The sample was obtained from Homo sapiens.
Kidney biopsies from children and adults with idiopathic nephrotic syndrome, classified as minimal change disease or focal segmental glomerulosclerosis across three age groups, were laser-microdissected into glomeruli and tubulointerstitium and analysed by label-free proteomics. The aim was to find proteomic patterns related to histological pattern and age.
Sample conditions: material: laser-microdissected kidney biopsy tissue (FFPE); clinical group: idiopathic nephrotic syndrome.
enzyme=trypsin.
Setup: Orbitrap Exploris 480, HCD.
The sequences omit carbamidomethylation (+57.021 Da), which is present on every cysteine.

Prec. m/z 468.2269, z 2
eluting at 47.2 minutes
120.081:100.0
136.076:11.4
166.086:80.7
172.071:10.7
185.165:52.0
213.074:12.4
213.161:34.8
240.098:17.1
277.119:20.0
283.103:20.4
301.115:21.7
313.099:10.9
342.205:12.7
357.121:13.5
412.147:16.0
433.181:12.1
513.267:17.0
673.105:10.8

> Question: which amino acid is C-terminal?
Phenylalanine (F)

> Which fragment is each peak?
166.086 -> y1; 213.161 -> b2; 342.205 -> b3; 513.267 -> b5; 277.119 -> y2-NH3; 185.165 -> a2; 172.071 -> int(GN); 283.103 -> int(EGN-H2O); 301.115 -> int(EGN); 120.081 -> imm. F

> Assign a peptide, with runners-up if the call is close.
{"VLEGNEQF": "98%"}

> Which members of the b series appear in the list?
b2, b3 and b5.

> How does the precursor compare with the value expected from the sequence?
Calculated m/z 468.2271 implies an error of -0.4 ppm.

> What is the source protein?
Serine protease 1 (PRSS1, P07477), residues 80 to 87 (other genes whose proteins hold it: 4).

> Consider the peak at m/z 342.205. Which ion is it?
That's b3 at m/z 342.205, in other words the first 3 residues (VLE), charge 1+.